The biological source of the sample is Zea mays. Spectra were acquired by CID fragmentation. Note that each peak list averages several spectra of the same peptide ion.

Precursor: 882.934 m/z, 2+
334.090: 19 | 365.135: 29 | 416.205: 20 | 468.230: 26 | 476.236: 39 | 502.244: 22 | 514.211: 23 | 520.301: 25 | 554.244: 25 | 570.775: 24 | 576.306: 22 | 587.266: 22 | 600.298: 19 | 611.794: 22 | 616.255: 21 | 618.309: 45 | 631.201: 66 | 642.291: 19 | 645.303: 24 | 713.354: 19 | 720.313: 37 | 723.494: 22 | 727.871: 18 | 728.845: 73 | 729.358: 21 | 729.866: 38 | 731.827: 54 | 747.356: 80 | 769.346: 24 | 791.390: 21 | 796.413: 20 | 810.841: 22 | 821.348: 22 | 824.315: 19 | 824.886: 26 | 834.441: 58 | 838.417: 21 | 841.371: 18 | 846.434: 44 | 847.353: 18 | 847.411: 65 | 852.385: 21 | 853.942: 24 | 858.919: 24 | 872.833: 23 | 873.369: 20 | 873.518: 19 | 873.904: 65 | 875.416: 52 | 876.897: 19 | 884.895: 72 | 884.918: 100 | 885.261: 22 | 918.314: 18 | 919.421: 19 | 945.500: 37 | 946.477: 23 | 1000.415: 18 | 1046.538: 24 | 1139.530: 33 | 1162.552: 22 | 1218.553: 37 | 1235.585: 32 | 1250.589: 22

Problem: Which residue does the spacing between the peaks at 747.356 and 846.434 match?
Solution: Between the peaks lies a gap of 99.078, matching valine (V), for which the residue mass is 99.068.

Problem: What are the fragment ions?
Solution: 476.236 is y4, 618.309 is y6 +AA, 747.356 is y7 +E, 846.434 is y8 +V, 945.500 is y9 +V, 1046.538 is y10 +T, 769.346 is y15^2+, 416.205 is b4, 919.421 is b9, 1218.553 is b12 +VEA, 600.298 is y6-18, 729.358 is y7-18, 824.886 is y16-17^2+, 587.266 is b6-17, 873.904 is precursor-18^2+

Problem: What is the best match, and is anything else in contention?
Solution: VQSTTSDTVVEAATAER
ID confidence: near certain, 99%

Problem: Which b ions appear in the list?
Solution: b4, b9 and b12.